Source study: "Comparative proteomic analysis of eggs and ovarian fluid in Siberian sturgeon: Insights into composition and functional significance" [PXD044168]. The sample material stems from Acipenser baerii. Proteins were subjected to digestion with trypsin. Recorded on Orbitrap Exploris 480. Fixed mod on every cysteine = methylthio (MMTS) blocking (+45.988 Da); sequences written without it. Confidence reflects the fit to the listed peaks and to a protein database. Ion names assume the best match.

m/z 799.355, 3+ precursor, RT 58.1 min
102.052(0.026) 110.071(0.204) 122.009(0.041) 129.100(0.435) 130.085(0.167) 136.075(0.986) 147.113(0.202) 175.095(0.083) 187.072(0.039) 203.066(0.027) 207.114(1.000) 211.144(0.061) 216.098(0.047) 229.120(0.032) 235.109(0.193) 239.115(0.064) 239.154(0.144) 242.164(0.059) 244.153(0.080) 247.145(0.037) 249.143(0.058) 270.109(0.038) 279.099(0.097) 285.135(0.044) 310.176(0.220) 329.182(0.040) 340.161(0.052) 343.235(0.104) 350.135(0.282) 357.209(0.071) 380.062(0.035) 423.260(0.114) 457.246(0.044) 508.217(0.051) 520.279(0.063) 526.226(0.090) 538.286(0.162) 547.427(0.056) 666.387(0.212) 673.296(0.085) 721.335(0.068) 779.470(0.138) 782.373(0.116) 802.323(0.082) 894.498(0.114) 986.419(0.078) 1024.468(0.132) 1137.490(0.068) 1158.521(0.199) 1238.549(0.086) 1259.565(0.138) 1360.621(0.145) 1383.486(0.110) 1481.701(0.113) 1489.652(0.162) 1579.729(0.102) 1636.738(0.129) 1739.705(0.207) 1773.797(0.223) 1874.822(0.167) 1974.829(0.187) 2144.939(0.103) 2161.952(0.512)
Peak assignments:
ion	m/z
imm. H	110.071
y1-17	130.085
imm. Y	136.075
y1	147.113
internal-DA	187.072
a2	207.114
internal-DI	229.120
b2	235.109
internal-TH	239.115
internal-YD	279.099
internal-HF	285.135
y2	310.176
internal-TTH	340.161
b3	350.135
internal-CDD	380.062
y3	423.260
y4-18	520.279
y4	538.286
y5	666.387
y6	779.470
y7	894.498
b10	1137.490
y9	1158.521
b11	1238.549
y10	1259.565
y11	1360.621
y12	1489.652
y13	1636.738
y14	1773.797
y15	1874.822
y18-17	2144.939
y18	2161.952
Top candidate: AYDATTHFETTCDDIKDIYK
Estimated confidence: 99%
Competing matches: none found
Mods: only the fixed ones
Formula: C104H154N24O37S2
Intensity explained: 69%
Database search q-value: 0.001
Order not shown by the fragments: A1-Y2, A4-T5, C12-D13